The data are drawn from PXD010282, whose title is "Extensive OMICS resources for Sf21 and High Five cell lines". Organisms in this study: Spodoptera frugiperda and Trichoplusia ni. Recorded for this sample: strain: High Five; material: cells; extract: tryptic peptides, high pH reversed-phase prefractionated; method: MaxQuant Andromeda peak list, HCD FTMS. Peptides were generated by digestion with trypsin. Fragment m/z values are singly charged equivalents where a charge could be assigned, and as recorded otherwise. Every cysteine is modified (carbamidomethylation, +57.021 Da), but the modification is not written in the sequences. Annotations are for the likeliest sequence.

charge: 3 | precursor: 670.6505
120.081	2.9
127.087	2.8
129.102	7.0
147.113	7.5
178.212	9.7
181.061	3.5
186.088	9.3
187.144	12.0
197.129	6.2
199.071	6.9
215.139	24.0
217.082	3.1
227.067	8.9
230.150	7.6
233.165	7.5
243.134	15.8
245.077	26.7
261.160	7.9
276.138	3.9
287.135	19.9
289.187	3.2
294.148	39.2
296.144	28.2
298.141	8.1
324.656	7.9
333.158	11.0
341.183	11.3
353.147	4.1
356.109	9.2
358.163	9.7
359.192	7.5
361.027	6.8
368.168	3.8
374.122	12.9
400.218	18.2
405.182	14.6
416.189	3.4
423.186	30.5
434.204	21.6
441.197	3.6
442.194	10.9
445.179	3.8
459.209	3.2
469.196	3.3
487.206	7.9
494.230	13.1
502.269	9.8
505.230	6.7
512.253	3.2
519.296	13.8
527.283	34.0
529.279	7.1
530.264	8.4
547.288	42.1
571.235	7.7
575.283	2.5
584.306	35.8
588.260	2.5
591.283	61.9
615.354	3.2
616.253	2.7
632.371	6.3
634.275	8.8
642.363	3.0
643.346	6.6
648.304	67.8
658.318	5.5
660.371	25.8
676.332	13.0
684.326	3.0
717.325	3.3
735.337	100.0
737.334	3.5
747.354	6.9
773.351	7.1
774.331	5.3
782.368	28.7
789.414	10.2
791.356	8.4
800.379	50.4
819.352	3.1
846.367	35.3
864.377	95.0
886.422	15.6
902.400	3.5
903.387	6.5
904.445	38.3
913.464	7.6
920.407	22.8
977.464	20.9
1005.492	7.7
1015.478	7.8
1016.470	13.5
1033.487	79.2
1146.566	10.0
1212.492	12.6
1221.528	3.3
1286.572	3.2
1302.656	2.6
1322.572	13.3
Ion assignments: 147.11 [y1] | 294.15 [y2] | 423.19 [y3] | 494.23 [y4] | 591.28 [y5] | 296.14 [y5^2] | 648.30 [y6] | 324.66 [y6^2] | 735.34 [y7] | 368.17 [y7^2] | 864.38 [y8] | 977.46 [y9] | 1221.53 [y11] | 215.14 [b2] | 400.22 [b4] | 547.29 [b5] | 660.37 [b6] | 789.41 [b7] | 904.45 [b8] | 1033.49 [b9] | 1146.57 [b10] | 129.10 [y1-18] | 230.15 [y2-64] | 276.14 [y2-18] | 359.19 [y3-64] | 405.18 [y3-18] | 527.28 [y5-64] | 287.14 [y5-18^2] | 584.31 [y6-64] | 717.33 [y7-18] | 800.38 [y8-64] | 846.37 [y8-18] | 913.46 [y9-64] | 1286.57 [y12-64] | 197.13 [b2-18] | 529.28 [b5-18] | 530.26 [b5-17] | 642.36 [b6-18] | 643.35 [b6-17] | 886.42 [b8-18] | 1015.48 [b9-18] | 1016.47 [b9-17] | 187.14 [a2] | 519.30 [a5] | 1005.49 [a9] | 186.09 [GQ internal] | 199.07 [ES-18 internal] | 217.08 [ES internal] | 227.07 [ED-18 internal] | 233.17 [FI-28 internal] | 243.13 [IE internal] | 245.08 [ED internal] | 261.16 [FI internal] | 298.14 [PAE internal] | 333.16 [GQF internal] | 356.11 [EDE-18 internal] | 358.16 [IED internal] | 374.12 [EDE internal] | 434.20 [TGQF internal] | 445.18 [PAEM[Oxidation] internal] | 459.21 [EIES internal] | 487.21 [IEDE internal] | 505.23 [FIED internal] | 120.08 [Imm-F]
Proposed peptide: ITGQFIEDEIESGPAEM[Oxidation]K 0.99
Modified residues: oxidation on M17
Calculated mass: 2008.9299 Da
Precursor error: -0.1 ppm
Matched intensity: 83%
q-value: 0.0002
Neutral mass: 2008.930 Da
Order not shown by the fragments: I1-T2, G3-Q4